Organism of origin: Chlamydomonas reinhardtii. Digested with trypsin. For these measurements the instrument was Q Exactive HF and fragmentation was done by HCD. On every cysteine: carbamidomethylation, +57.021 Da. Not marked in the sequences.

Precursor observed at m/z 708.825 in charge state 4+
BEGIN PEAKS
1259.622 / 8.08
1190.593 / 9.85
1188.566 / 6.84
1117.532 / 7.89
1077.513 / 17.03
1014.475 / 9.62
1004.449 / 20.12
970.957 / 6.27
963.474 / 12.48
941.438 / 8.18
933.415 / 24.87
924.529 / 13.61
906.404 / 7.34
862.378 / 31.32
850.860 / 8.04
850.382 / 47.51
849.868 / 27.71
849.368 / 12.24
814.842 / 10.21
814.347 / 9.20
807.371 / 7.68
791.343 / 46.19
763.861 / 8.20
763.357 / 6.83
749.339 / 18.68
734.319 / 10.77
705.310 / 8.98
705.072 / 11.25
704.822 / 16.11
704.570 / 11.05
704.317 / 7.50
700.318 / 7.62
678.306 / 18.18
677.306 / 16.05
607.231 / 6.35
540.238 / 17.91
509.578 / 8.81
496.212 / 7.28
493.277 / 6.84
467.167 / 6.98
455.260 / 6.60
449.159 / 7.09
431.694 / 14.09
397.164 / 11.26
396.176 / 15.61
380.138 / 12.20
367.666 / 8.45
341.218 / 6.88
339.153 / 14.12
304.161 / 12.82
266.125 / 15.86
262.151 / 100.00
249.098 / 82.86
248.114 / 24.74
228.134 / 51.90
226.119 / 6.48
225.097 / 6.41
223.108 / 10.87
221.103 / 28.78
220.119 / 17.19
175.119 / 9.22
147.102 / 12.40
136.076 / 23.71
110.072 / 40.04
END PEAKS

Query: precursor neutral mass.
2831.271 Da, from (m/z − 1.00728) × 4.

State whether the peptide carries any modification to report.
No, there is none to report.

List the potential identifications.
QHMSASYSSGLASHEAALAAAGGHYDSR
ID confidence: 99%

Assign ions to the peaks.
262.151: y(2), 249.098: b(2)-NH3, 791.343: y(7), 110.072: H immonium, 862.378: y(8), 849.868: b(17)-NH3++, 933.415: y(9), 248.114: b(2)-H2O, 136.076: Y immonium, 1004.449: y(10), 540.238: y(4), 704.822: precursor-NH3++++ 13C, 677.306: y(5), 266.125: b(2), 396.176: y(7)++, 339.153: y(5)++, 431.694: y(8)++, 849.368: b(17)-H2O++, 380.138: b(3)-NH3, 397.164: b(3), 705.072: precursor-NH3++++ 13C2, 704.570: precursor-NH3++++, 734.319: y(6), 814.842: b(16)-NH3++ 13C, 1014.475: y(21)++, 175.119: y(1), 814.347: b(16)-NH3++, 367.666: y(6)++, 763.861: y(15)++ 13C, 941.438: b(19)-H2O++, 1259.622: y(13), 1117.532: y(11), 700.318: b(22)+++, 704.317: precursor-H2O++++, 906.404: b(18)-NH3++, 467.167: b(4)-NH3, 1188.566: y(12), 763.357: y(15)++, 225.097: int(SH), 970.957: y(20)++

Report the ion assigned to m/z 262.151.
It is y(2) at m/z 262.151: the last 2 residues (SR), charge 1+.

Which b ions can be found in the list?
b2, b3 and b22.

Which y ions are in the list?
y1, y2, y4, y5, y6, y7, y8, y9, y10, y11, y12, y13, y15, y20 and y21.